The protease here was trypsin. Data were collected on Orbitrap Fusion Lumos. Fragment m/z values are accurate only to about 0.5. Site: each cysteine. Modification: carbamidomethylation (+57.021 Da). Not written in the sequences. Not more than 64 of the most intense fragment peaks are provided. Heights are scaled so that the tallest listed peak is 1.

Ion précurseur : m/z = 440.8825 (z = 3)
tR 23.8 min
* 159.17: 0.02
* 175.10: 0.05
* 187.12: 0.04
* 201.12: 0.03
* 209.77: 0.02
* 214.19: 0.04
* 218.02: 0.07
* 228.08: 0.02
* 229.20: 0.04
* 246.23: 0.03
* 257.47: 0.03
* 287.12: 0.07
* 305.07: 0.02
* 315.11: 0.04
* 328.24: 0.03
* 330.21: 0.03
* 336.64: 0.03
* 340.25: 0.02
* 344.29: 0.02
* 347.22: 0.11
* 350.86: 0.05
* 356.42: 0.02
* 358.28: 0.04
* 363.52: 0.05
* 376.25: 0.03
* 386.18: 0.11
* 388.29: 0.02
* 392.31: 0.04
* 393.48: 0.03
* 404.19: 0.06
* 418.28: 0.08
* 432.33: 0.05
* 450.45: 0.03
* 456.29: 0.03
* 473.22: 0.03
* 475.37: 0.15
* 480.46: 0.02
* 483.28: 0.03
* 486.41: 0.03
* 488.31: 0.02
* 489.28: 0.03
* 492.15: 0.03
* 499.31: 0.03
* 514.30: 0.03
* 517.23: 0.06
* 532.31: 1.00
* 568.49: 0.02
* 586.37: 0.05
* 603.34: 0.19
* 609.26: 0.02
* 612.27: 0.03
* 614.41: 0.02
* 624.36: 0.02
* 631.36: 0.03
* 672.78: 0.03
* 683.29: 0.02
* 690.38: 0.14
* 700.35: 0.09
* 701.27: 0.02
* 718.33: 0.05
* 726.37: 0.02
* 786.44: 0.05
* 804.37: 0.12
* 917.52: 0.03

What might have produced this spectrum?
GCSVINSAGGATAR [high]

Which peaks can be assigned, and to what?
[(175.10, "y1"), (218.02, "b2"), (246.23, "y2"), (287.12, "b3-H2O"), (305.07, "b3"), (330.21, "y3-NH3"), (347.22, "y3"), (386.18, "b4-H2O or b8-H2O²⁺"), (404.19, "b4"), (418.28, "y4"), (475.37, "y5"), (514.30, "y6-H2O"), (517.23, "b5"), (532.31, "y6"), (603.34, "y7"), (631.36, "b6"), (690.38, "y8"), (700.35, "b7-H2O"), (718.33, "b7"), (804.37, "y9"), (917.52, "y10")]

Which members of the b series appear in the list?
b2, b3, b4, b5, b6 and b7.

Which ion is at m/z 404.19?
m/z 404.19: b4, the first 4 residues (GCSV), charge 1+.

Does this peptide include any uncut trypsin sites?
The peptide contains none.